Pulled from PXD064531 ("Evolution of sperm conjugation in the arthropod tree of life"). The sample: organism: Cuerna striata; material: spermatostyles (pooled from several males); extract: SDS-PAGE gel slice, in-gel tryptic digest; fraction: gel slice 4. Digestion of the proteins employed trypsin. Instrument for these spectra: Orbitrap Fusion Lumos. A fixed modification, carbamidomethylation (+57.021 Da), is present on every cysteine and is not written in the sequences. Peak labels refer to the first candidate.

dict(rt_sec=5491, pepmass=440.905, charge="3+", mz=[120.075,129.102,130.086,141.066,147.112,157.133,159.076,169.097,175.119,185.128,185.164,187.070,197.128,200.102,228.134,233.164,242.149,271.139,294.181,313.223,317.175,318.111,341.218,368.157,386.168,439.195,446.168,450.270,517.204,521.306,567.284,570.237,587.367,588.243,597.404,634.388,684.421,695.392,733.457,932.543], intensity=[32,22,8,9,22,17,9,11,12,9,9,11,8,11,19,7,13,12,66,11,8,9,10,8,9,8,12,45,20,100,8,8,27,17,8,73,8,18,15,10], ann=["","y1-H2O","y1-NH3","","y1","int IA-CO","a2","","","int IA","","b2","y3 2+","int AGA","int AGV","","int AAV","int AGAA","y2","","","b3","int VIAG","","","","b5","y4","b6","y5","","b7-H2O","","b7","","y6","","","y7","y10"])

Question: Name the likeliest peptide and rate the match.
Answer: ADMAGAAVIAGVFK (prob. 0.99)

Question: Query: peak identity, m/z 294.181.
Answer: The signal at m/z 294.181 is annotated y2: the last 2 residues (FK), charge 1+.

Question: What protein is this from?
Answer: Cytosol aminopeptidase (g.14109, A0A1B6FE83, Cuerna arida), residues 313 to 326 (shared; other genes: 1).

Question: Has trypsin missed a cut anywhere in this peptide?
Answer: No missed sites.